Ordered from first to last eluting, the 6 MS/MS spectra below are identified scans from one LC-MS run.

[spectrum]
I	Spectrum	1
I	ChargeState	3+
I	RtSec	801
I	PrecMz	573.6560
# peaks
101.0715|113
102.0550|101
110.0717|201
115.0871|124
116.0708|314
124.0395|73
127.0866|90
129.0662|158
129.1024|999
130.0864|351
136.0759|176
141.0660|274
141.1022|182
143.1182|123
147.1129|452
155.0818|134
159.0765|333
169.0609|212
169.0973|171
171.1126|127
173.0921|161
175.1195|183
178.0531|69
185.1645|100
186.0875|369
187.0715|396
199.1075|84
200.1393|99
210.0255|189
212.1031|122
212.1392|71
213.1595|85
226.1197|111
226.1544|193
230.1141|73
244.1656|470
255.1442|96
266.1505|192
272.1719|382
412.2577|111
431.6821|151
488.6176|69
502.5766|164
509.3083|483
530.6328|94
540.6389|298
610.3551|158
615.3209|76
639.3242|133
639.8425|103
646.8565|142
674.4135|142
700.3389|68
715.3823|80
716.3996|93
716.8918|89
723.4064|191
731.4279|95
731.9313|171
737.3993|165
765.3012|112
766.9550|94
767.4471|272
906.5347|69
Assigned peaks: 147.1129 is y1 +K | 244.1656 is y2 +P | 412.2577 is y4 +PA | 509.3083 is y5 +P | 610.3551 is y6 +T | 906.5347 is y9 +PAK | 674.4135 is y13 2+ | 731.9313 is y14 2+ +N(+0.98) | 767.4471 is y15 2+ +A | 186.0875 is b2 +GQ | 700.3389 is b7 | 129.1024 is y1-H2O | 130.0864 is y1-NH3 | 226.1544 is y2-H2O | 723.4064 is y14-NH3 2+ | 169.0609 is b2-NH3 | 266.1505 is int. PPA | 101.0715 is imm(Q)
Candidate: GQAN(+0.98)ATRIPAKTPPAPK
Match confidence: probable
Could also be: GQ(+0.98)ANATRIPAKTPPAPK - unlikely
Formula: C75H127N23O23
Monoisotopic mass: 1717.9475 Da
Precursor mass error: -0.8 ppm
Protein match: Microtubule-associated protein tau (MAPT, P10636)
Residues: 481-497

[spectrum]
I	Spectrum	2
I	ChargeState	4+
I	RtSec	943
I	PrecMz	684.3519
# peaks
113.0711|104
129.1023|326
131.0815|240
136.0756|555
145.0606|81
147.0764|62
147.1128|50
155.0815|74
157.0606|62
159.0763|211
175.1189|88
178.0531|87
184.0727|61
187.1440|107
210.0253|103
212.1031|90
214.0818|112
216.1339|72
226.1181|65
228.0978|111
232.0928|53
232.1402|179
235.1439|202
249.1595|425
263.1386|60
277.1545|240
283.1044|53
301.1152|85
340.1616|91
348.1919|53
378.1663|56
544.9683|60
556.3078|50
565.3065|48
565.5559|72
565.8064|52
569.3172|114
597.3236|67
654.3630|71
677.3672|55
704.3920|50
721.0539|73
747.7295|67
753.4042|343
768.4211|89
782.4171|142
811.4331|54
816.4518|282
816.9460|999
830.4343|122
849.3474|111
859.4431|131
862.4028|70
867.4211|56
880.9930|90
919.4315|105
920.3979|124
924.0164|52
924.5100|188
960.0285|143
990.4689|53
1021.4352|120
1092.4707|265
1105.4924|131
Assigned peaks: 175.1189 is y1 +R | 232.1402 is y2 +G | 654.3630 is y6 | 597.3236 is y11 2+ | 704.3920 is y13 2+ +TL | 768.4211 is y15 2+ +GA | 816.9460 is y16 2+ +P | 544.9683 is y16 3+ | 880.9930 is y17 2+ +K | 924.5100 is y18 2+ +S | 960.0285 is y19 2+ +A | 721.0539 is y21 3+ +NQ | 753.4042 is y22 3+ +P | 782.4171 is y23 3+ +S | 811.4331 is y24 3+ +S | 830.4343 is y25 3+ +G | 859.4431 is y26 3+ +S | 159.0763 is b2 +AS | 228.0978 is b3-H2O | 131.0815 is a2 | 145.0606 is int. SG | 155.0815 is int. PG | 212.1031 is int. PN | 214.0818 is int. SSG-H2O | 216.1339 is int. SK | 226.1181 is int. QP | 232.0928 is int. SSG | 340.1616 is int. PNQ
Candidate: ASSGSSPNQASKPGATLASQPRPPVQ(+0.98)GR
Match confidence: probable
Could also be: ASSGSSPNQASKPGATLASQ(+0.98)PRPPVQGR - unlikely
Formula: C113H188N38O41
Monoisotopic mass: 2733.3794 Da
Precursor mass error: -0.3 ppm
Protein match: Synapsin-3 (SYN3, O14994)
Residues: 490-517

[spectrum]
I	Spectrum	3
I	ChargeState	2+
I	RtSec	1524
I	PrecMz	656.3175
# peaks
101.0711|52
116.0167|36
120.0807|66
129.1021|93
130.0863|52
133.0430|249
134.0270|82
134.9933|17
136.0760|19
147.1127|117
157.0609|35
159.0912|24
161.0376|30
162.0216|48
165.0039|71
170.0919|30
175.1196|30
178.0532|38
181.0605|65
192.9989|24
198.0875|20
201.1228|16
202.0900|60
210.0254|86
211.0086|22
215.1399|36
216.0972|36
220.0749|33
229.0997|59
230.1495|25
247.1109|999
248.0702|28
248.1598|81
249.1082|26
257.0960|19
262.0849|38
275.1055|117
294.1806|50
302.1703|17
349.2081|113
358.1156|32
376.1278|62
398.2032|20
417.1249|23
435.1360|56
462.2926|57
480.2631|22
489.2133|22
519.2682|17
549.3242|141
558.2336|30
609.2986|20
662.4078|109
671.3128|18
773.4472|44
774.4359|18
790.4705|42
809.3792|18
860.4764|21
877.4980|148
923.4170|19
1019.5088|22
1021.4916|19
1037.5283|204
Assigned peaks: 147.1127 is y1 +K | 248.1598 is y2 +T | 349.2081 is y3 +T | 462.2926 is y4 +L | 549.3242 is y5 +S | 662.4078 is y6 +L | 790.4705 is y7 +Q | 877.4980 is y8 +S | 1037.5283 is y9 +C(+57.02) | 519.2682 is y9 2+ | 129.1021 is y1-H2O | 130.0863 is y1-NH3 | 230.1495 is y2-H2O | 773.4472 is y7-NH3 | 860.4764 is y8-NH3 | 1019.5088 is y9-H2O | 133.0430 is a1 | 302.1703 is int. SLT | 358.1156 is int. C(+57.02)SQ-H2O | 376.1278 is int. C(+57.02)SQ | 489.2133 is int. IC(+57.02)SQ | 101.0711 is imm(Q)
Candidate: C(+57.02)IC(+57.02)SQLSLTTK selected as M+1
Match confidence: probable
Formula: C53H95N15O19S2
Monoisotopic mass: 1309.6370 Da
Protein match: Secernin-1 (SCRN1, Q12765)
Residues: 186-196

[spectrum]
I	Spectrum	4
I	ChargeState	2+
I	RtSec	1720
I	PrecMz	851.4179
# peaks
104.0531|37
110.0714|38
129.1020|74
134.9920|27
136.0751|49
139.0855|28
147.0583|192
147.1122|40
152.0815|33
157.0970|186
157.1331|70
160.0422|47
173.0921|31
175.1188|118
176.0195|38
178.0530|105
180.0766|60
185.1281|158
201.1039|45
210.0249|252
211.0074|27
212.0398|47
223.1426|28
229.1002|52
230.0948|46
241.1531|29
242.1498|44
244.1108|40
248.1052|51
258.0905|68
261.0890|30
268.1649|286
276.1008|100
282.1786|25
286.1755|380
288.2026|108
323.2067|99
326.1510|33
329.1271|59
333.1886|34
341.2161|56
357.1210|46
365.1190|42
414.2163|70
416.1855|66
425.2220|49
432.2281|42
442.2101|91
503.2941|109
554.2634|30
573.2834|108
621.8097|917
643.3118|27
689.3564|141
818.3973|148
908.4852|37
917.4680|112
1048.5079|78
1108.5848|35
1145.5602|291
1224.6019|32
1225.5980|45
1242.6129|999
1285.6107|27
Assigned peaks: 175.1188 is y1 +R | 333.1886 is y3 +AS | 503.2941 is y5 +GL | 689.3564 is y7 +GE | 818.3973 is y8 +E | 917.4680 is y9 +V | 1048.5079 is y10 +M | 1145.5602 is y11 +P | 573.2834 is y11 2+ | 1242.6129 is y12 +P | 621.8097 is y12 2+ | 157.0970 is b1 +(+43.01)-L | 1224.6019 is y12-H2O | 442.2101 is b4-H2O | 129.1020 is a1 | 157.1331 is int. LA-CO | 173.0921 is int. AT | 185.1281 is int. LA | 201.1039 is int. MP-CO | 229.1002 is int. MP | 242.1498 is int. GLA | 326.1510 is int. MPP | 425.2220 is int. PPMV | 554.2634 is int. PPMVE | 104.0531 is imm(M) | 1225.5980 is y12-H2O M+1
Candidate: (+43.01)-LATMPPMVEGEGLASR
Match confidence: confident
Formula: C71H120N20O24S2
Monoisotopic mass: 1700.8226 Da
Precursor mass error: -0.8 ppm
Protein match: Ankyrin-2 (ANK2, Q01484)
Residues: 1014-1029

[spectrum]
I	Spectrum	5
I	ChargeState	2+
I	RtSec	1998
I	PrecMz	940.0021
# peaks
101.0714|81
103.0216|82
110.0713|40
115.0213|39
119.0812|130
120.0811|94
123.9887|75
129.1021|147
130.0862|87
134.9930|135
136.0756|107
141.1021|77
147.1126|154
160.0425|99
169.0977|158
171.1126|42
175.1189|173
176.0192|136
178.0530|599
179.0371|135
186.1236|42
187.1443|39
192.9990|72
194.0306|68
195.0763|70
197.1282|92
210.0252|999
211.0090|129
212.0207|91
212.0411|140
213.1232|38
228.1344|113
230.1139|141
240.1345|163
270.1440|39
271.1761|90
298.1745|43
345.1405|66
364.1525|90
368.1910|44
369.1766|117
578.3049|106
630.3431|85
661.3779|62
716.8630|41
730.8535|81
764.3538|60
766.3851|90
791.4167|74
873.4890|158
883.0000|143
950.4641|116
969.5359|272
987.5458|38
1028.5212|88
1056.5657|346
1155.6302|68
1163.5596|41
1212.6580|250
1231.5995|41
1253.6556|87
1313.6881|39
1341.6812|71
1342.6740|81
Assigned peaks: 175.1189 is y1 +R | 969.5359 is y9 | 1056.5657 is y10 +S | 1155.6302 is y11 +V | 1212.6580 is y12 +G | 171.1126 is b2 +LG | 228.1344 is b3 +G
Candidate: LGGAPAAQ(+0.98)GVSPSPSAILER
Match confidence: probable
Formula: C81H135N23O28
Monoisotopic mass: 1877.9847 Da
Precursor mass error: +2.6 ppm
Protein match: SRC kinase signaling inhibitor 1 (SRCIN1, Q9C0H9)
Residues: 352-371

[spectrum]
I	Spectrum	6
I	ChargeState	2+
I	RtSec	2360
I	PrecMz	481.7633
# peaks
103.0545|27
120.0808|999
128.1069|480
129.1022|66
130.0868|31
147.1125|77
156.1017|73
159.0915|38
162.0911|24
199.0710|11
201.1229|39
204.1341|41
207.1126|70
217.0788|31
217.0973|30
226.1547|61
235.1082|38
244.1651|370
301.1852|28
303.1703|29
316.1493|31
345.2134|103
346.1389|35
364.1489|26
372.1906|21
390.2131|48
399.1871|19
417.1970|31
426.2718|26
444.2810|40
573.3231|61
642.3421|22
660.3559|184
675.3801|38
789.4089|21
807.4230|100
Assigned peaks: 147.1125 is y1 +K | 244.1651 is y2 +P | 345.2134 is y3 +T | 444.2810 is y4 +V | 573.3231 is y5 +E | 660.3559 is y6 +S | 807.4230 is y7 +F | 156.1017 is b1 +(+42.01)-I | 303.1703 is b2 +F | 129.1022 is y1-H2O | 130.0868 is y1-NH3 | 226.1547 is y2-H2O | 426.2718 is y4-H2O | 642.3421 is y6-H2O | 789.4089 is y7-H2O | 372.1906 is b3-H2O | 128.1069 is a1 | 201.1229 is int. VT | 207.1126 is int. FS-CO | 217.0973 is int. FS-H2O | 235.1082 is int. FS | 316.1493 is int. SEV | 346.1389 is int. FSE-H2O | 364.1489 is int. FSE | 417.1970 is int. SEVT | 120.0808 is imm(F)
Candidate: (+42.01)-IFSEVTPK
Match confidence: confident
Formula: C45H71N9O14
Monoisotopic mass: 961.5120 Da
Precursor mass error: -0.0 ppm
Protein match: NAD-dependent protein deacetylase sirtuin-2 (SIRT2, Q8IXJ6)
Residues: 213-220

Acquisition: Source organism: Homo sapiens. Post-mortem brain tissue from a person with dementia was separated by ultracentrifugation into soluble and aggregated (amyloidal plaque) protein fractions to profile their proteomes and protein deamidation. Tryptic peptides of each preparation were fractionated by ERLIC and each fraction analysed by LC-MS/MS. The sample: run type: fraction series; material: post-mortem brain tissue; clinical group: dementia; fraction: ERLIC fraction 05. The proteins underwent trypsin digestion. The fragments were produced by HCD.